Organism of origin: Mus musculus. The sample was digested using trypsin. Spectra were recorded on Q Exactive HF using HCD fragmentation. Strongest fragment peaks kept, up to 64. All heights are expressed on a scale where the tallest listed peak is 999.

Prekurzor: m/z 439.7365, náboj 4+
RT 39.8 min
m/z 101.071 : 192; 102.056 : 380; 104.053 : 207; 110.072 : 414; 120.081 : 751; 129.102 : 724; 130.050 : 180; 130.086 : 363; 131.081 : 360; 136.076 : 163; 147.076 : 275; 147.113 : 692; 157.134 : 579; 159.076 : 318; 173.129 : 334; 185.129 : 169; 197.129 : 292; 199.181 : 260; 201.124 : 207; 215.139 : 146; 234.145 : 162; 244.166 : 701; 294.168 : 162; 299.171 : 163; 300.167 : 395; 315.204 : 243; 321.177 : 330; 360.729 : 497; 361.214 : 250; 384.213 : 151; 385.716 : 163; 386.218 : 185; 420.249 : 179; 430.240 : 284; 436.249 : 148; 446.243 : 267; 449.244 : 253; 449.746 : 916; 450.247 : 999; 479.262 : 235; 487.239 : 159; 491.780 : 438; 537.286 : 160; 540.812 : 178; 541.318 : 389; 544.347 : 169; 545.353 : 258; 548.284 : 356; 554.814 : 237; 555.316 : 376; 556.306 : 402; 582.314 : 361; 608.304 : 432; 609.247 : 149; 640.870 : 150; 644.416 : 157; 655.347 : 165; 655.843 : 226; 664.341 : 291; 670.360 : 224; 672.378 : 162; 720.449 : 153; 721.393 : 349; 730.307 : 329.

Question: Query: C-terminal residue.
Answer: Lysine (K).

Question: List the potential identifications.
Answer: LAREGQKPPEGFMAPK (0.99)

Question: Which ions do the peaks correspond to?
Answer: {"imm Q": 101.07, "imm E": 102.06, "imm M": 104.05, "imm F": 120.08, "y1-18": 129.10, "y1-17": 130.09, "y1": 147.11, "a2": 157.13, "b2": 185.13, "y2": 244.17, "b8^3+": 294.17, "y3": 315.20, "y4": 446.24, "y9^2+": 487.24, "y15^3+": 548.28, "b11^2+": 582.31, "b6": 655.35, "b12^2+": 655.84}